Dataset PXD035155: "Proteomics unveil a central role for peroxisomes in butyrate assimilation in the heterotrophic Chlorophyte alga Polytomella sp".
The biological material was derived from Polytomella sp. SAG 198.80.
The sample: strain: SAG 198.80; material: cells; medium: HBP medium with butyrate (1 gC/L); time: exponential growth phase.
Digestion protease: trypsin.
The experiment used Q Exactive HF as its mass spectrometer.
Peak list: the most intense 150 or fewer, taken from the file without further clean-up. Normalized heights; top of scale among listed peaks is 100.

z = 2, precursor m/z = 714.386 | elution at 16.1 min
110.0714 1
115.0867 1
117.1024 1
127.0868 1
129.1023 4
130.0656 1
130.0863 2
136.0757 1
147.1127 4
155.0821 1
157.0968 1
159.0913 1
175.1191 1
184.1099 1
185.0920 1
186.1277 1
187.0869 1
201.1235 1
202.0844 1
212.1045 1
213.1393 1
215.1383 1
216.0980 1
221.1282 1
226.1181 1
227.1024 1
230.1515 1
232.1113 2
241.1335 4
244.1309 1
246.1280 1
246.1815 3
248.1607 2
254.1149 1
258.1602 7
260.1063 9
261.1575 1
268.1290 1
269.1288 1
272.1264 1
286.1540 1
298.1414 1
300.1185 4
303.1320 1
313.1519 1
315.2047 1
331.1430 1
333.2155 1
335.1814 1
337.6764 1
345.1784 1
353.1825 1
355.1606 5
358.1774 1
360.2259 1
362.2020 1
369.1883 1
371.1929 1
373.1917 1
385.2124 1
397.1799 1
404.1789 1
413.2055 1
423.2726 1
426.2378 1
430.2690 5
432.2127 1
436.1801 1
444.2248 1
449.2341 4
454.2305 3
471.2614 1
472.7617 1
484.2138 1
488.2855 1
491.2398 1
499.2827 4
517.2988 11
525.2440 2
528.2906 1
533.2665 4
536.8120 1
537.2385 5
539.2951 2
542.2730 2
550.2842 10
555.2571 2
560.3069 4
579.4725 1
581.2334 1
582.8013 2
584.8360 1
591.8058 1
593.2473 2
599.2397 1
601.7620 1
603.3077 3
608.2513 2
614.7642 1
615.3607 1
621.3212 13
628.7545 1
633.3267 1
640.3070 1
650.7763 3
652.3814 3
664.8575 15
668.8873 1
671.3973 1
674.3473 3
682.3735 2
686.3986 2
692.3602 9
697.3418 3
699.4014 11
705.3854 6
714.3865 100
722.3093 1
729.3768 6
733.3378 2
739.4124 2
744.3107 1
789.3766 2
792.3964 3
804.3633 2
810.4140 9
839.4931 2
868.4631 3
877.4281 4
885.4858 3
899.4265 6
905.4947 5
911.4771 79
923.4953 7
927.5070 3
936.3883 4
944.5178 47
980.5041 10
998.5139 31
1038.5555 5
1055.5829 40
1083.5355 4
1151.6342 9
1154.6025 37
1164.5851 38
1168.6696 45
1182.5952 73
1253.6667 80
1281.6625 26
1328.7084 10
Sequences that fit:
1. VC[Carbamidomethyl]IGLRPDSPSVK (0.99)
Chemical formula: C61H106N18O19S | Monoisotopic mass: 1426.7602 Da
Peak assignments: 147.11 = y1, 246.18 = y2, 333.22 = y3, 430.27 = y4, 517.30 = y5, 729.38 = y7, 885.49 = y8, 1055.58 = y10, 528.29 = y10²⁺, 1168.67 = y11, 584.84 = y11²⁺, 1328.71 = y12, 664.86 = y12²⁺, 260.11 = b2, 373.19 = b3, 699.40 = b6, 911.48 = b8, 998.51 = b9, 1182.60 = b11, 591.81 = b11²⁺, 1281.66 = b12, 129.10 = y1-H2O, 130.09 = y1-NH3, 315.20 = y3-H2O, 499.28 = y5-H2O, 868.46 = y8-NH3, 1038.56 = y10-NH3, 1151.63 = y11-NH3, 682.37 = b6-NH3, 980.50 = b9-H2O, 491.24 = b9-NH3²⁺, 1164.59 = b11-H2O, 582.80 = b11-H2O²⁺, 232.11 = a2, 1154.60 = a11, 1253.67 = a12, 705.39 = precursor-H2O²⁺, 714.39 = precursor²⁺, 157.10 = int SP-CO, 185.09 = int SP, 254.11 = int SPS-H2O, 272.13 = int SPS, 300.12 = int PDS, 331.14 = int C[Carbamidomethyl]IG, 369.19 = int RPD, 371.19 = int SPSV, 444.22 = int C[Carbamidomethyl]IGL